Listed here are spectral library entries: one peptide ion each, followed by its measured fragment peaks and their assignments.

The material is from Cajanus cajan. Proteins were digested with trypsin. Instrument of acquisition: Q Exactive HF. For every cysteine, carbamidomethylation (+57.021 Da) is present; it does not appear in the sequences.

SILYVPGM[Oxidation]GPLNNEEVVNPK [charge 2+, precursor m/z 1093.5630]
136.076   262 <immonium Y>
147.113   74 <y1>
173.128   268 <a2>
201.123   610 <b2>
226.155   63 <y2-H2O>
227.175   43 <internal IL>
235.144   64
244.166   462 <y2>
249.160   334 <internal LY-CO>
269.186   59
277.154   277 <internal LY>
296.197   93 <b3-H2O>
302.117   73 <internal PGM[Oxidation]>
314.207   999 <b3>
341.182   80 <y3-NH3>
358.207   269 <y3>
359.139   55 <internal PGM[Oxidation]G>
418.233   64
445.245   90
449.275   220 <a4>
457.276   48 <y4>
459.259   92 <b4-H2O>
463.256   52
477.271   351 <b4>
548.345   60 <a5>
556.345   52 <y5>
576.340   48 <b5>
685.386   56 <y6>
773.895   323 <y15-CH4SO 2+>
789.859   80
805.896   422 <y15 2+>
814.430   63 <y7>
928.470   60 <y8>
1023.472   59
1042.515   152 <y9>
1049.143   53
1055.440   82
1082.547   57
1090.512   69
1154.508   171
1189.589   65
1252.654   78 <y11>
1292.666   67
1303.626   174
1309.675   277 <y12>
1350.585   55
1367.628   83
1529.759   84
1546.786   886 <y15-CH4SO>
1593.744   69 <y15-NH3>
1610.783   727 <y15>
1710.840   68
Probability: 98%

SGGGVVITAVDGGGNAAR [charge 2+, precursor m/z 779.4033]
145.061   12 <b2>
171.113   11 <internal AV>
175.119   70 <y1>
184.073   12 <b3-H2O>
185.165   26 <internal VI-CO>
186.124   24
199.108   54
202.082   33 <b3>
213.160   20 <internal VI>
214.083   20
214.119   27 <internal GGV>
231.110   35 <a4>
241.093   64 <b4-H2O>
243.145   41
244.129   11
256.129   36
259.104   270 <b4>
271.140   52 <internal GGGV>
285.155   24
295.140   56
312.167   45
313.151   119
313.187   24 <internal GGVV>
323.135   12
327.166   23
330.177   392 <a5>
340.161   177 <b5-H2O>
358.172   468 <b5>
370.209   31
384.224   25
411.235   12
412.220   82
426.236   45
429.212   12
429.246   117 <a6>
439.230   130 <b6-H2O>
441.208   11
443.262   19
457.241   204 <b6>
471.256   47
488.257   12 <y5>
512.248   41
525.305   28
542.330   22 <a7>
545.281   37 <y6>
552.315   25 <b7-H2O>
570.326   28 <b7>
585.275   28 <y7-NH3>
602.301   666 <y7>
611.315   34
629.325   11
700.303   11 <y8-NH3>
717.328   319 <y8>
724.404   12 <b9-H2O>
816.397   354 <y9>
887.434   428 <y10>
944.453   35
970.473   33 <y11-H2O>
971.455   34 <y11-NH3>
988.482   999 <y11>
1083.553   27 <y12-H2O>
1101.566   790 <y12>
1182.625   32 <y13-H2O>
1200.634   578 <y13>
Probability: 99%

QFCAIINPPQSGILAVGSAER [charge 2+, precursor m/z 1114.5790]
175.119   41 <y1>
282.181   31
302.581   81
328.128   40
345.158   58 <internal CAI>
379.143   35 <internal FCA>
398.179   32
399.166   114
419.137   147 <b3-NH3>
429.310   31
436.163   98 <b3>
469.276   48
489.191   58 <b4-H2O>
490.174   178 <b4-NH3>
492.227   36 <internal FCAI>
507.201   96 <b4>
519.251   49 <y5>
574.278   32
603.265   35 <b5-NH3>
620.289   32 <b5>
621.288   34
689.355   37 <y7>
691.373   102 <y14 2+>
691.875   118 <y14 2+ isotope>
695.251   35
737.592   31
781.167   43
947.498   32
972.550   32 <y10>
1060.588   38
1284.691   120 <y13>
1381.740   528 <y14>
1382.744   999
1479.792   119
1495.781   160 <y15>
1496.787   371
1608.863   97 <y16>
1609.875   263
1759.988   58
1760.987   237
1973.069   47
Probability: 99%

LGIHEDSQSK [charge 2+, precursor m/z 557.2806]
130.087   334 <y1-NH3>
136.076   38
143.118   48 <a2>
147.113   237 <y1>
166.062   38
171.113   73 <b2>
175.120   55
178.134   63
199.108   48
209.093   53
216.098   58 <internal SQ>
216.135   143 <y2-H2O>
223.072   313
223.085   192
226.119   67
234.145   451 <y2>
239.114   50 <internal HE-CO>
251.150   63 <internal IH>
266.185   38 <b3-H2O>
267.109   243 <internal HE>
302.580   76
308.172   76 <internal GIH>
344.192   41 <y3-H2O>
345.177   80 <y3-NH3>
380.193   45 <internal IHE>
382.136   77 <internal HED>
393.261   145 <a4>
406.680   51 <y7-H2O 2+>
415.686   999 <y7 2+>
421.256   158 <b4>
449.237   335 <y4>
483.221   39
486.197   50
500.739   191 <y9 2+>
522.299   40
548.276   43 <p-H2O 2+>
550.298   62 <b5>
564.263   306 <y5>
579.217   68
597.227   154
640.875   42
661.291   68
665.328   129 <b6>
666.252   56
675.295   158 <y6-H2O>
684.260   61
693.306   611 <y6>
702.264   43
722.357   67
752.359   54 <b7>
769.385   79
812.357   60 <y7-H2O>
830.364   644 <y7>
869.423   53
880.421   48 <b8>
1000.470   44 <y9>
Probability: 99%